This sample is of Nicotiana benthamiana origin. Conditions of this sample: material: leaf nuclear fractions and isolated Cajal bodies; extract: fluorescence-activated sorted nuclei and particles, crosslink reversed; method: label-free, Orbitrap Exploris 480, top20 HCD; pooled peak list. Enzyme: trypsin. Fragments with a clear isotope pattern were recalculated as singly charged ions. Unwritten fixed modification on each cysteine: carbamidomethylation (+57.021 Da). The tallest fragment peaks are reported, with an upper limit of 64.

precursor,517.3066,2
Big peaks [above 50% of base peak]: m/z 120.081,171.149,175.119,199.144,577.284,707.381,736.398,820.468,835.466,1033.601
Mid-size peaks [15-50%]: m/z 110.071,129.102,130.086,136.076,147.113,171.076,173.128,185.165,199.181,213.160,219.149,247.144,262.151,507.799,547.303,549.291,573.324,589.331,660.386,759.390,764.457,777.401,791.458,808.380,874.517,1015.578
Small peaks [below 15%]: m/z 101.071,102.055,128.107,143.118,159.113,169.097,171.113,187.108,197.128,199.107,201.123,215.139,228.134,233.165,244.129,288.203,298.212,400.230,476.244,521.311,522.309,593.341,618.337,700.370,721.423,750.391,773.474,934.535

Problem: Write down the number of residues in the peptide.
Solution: 9 amino acid residues.

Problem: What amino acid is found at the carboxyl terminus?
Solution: Arginine (R).

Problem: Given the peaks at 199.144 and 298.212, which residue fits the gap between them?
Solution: The gap comes to 99.068. The residue that fits is valine (V), residue mass 99.068.

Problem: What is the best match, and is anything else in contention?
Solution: VVVFLVDSR (0.99)

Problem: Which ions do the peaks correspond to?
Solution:
immonium F: 120.08
y7: 835.47
prec: 1033.60
y6: 736.40
a2: 171.15
b2: 199.14
y1: 175.12
y5: 589.33
y2: 262.15
y4: 476.24
y8: 934.54
b3: 298.21